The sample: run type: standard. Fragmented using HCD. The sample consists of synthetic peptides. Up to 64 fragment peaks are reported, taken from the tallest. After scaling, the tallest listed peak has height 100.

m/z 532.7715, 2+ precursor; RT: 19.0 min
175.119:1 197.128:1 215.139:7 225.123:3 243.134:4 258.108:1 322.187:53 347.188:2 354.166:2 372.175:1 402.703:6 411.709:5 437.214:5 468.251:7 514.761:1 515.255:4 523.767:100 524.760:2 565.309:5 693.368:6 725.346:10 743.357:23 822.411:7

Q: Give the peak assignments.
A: 175.12 y1 +R, 322.19 y2 +F, 437.21 y3 +D, 565.31 y4 +K, 693.37 y5 +Q, 347.19 y5++, 822.41 y6 +E, 411.71 y6++, 468.25 y7++ +L, 243.13 b2 +EL, 372.18 b3 +E, 743.36 b6 +QKD, 402.70 y6-H2O++, 225.12 b2-H2O, 354.17 b3-H2O, 725.35 b6-H2O, 215.14 a2, 523.77 prec-H2O++, 258.11 int EQ

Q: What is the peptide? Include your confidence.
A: ELEQKDFR, probability 99%

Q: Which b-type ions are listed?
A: b2, b3 and b6.